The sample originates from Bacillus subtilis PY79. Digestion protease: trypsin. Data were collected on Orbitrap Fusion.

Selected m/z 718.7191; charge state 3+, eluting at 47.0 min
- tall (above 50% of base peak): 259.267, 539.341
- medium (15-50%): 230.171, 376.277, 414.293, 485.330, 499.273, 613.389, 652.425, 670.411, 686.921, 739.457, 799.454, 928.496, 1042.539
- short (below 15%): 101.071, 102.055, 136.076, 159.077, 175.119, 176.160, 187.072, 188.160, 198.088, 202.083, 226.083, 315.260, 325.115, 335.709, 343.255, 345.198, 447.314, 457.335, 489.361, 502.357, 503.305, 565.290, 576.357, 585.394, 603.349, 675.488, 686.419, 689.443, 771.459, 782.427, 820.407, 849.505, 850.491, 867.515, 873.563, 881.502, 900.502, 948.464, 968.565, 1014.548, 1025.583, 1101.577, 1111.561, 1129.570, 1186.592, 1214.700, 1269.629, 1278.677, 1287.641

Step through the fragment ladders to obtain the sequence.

In neutral form, the 3+ precursor at m/z 718.7191 has a mass of 2153.135 Da.

Beginning at water plus a proton (19.018), read the y ions from the C-terminus:
y1 376.277: +357.259 = K(+229.16)
y2 539.341: +163.064 = Y
y3 652.425: +113.084 = L/I
y4 739.457: +87.032 = S
y5 867.515: +128.058 = Q
y6 968.565: +101.050 = T
y7 1025.583: +57.018 = G
Last y ion to MH+: 1128.56 = residues left unassigned

b-ion series, N-terminus onward, starting at 1.007 (a proton):
b1 343.255: +342.248 = L/I with the terminal +229.16
b2 414.293: +71.038 = A
b3 485.330: +71.037 = A
b4 613.389: +128.059 = Q
b5 670.411: +57.022 = G
b6 799.454: +129.043 = E
b7 928.496: +129.042 = E
b8 1042.539: +114.043 = N
b9 1129.570: +87.031 = S
b10 1186.592: +57.022 = G
b11 1287.641: +101.049 = T

The peptide in the match is (tmt)-LAAQGEENSGTQSIYK(tmt), at 2153.137 Da by calculation. These steps cannot tell L from I.

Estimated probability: 99%
Matched peaks: 539.341: y2, 376.277: y1, 799.454: b6, 739.457: y4, 613.389: b4, 230.171: cleaved tag, 928.496: b7, 485.330: b3, 670.411: b5, 652.425: y3, 1042.539: b8, 414.293: b2, 771.459: a6, 343.255: b1, 1269.629: b11-H2O, 850.491: y5-NH3, 867.515: y5, 1111.561: b9-H2O, 900.502: a7, 1129.570: b9, 585.394: a4, 1186.592: b10, 102.055: Imm-E, 849.505: y5-H2O, 315.260: a1, 101.071: Imm-Q, 1101.577: a9, 187.072: int(GE), 136.076: Imm-Y, 782.427: b6-NH3, 1014.548: a8, 1025.583: y7, 202.083: int(NS), 159.077: int(GT), 968.565: y6, 1287.641: b11, 457.335: a3